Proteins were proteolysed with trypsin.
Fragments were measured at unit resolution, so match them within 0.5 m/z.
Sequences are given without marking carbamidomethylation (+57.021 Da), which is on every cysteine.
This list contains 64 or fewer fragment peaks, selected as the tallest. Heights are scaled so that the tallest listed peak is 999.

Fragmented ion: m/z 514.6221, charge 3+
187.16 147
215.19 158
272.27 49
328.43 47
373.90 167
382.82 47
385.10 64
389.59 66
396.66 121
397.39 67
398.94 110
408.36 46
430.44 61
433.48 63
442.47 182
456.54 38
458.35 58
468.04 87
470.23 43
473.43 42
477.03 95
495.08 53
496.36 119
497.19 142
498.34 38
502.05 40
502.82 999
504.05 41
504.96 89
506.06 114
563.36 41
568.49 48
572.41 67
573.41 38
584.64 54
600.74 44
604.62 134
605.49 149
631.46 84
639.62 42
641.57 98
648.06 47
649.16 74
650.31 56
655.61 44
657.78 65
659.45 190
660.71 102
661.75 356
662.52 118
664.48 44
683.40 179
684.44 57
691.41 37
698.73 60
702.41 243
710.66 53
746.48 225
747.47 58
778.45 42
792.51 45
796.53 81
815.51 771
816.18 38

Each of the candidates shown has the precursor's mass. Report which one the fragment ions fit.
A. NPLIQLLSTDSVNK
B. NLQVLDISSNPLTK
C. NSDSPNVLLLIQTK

Candidate B.

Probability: 0.99
Marked peaks: 746.48 y_7+ | 659.45 y_6+ | 442.47 b_8++ | 683.40 b_6+ | 373.90 y_7++ | 398.94 b_7++ | 477.03 b_9-H2O++ | 796.53 b_7+ | 572.41 y_5+ | 430.44 y_8++ | 747.47 y_7+ isotope | 458.35 y_4+ | 684.44 b_6+ isotope | 568.49 b_5+